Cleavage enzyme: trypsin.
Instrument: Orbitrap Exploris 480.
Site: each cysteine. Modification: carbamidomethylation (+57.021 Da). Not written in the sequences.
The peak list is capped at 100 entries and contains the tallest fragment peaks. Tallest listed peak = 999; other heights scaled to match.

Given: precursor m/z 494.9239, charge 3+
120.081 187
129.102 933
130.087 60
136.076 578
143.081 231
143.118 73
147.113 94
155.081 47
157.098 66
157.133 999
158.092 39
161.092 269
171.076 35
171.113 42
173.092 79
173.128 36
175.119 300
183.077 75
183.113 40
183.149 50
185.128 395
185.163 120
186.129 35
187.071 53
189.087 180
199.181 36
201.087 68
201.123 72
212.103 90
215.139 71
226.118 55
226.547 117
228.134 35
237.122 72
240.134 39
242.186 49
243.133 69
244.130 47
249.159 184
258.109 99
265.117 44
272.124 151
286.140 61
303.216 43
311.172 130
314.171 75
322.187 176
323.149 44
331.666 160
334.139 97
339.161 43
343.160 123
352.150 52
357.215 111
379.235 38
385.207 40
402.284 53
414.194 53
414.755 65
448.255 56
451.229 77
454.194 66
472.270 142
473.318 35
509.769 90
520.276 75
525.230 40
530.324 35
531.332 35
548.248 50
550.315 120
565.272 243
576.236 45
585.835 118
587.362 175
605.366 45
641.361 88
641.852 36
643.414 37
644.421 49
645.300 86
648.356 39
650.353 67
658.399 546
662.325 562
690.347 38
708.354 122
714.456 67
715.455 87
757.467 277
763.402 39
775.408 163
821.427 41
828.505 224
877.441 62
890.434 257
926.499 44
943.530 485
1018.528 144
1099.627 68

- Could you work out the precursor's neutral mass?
  Multiplying (m/z − 1.00728) by 3 gives a neutral mass of 1481.750 Da.

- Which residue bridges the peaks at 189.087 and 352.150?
  The separation is 163.063, consistent with tyrosine (Y) at residue mass 163.063.

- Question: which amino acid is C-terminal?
  The residue is arginine (R).

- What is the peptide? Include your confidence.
  #1 STYIKDIPNEFR [99%]

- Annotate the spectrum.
  175.119 -> y1, 322.187 -> y2, 451.229 -> y3, 226.118 -> y3++, 565.272 -> y4, 662.325 -> y5, 331.666 -> y5++, 775.408 -> y6, 890.434 -> y7, 1018.528 -> y8, 509.769 -> y8++, 189.087 -> b2, 352.150 -> b3, 708.354 -> b6, 158.092 -> y1-NH3, 548.248 -> y4-NH3, 645.300 -> y5-NH3, 323.149 -> y5-NH3++, 171.076 -> b2-H2O, 334.139 -> b3-H2O, 690.347 -> b6-H2O, 161.092 -> a2, 357.215 -> int. IKD, 520.276 -> int. YIKD, 120.081 -> immonium F, 136.076 -> immonium Y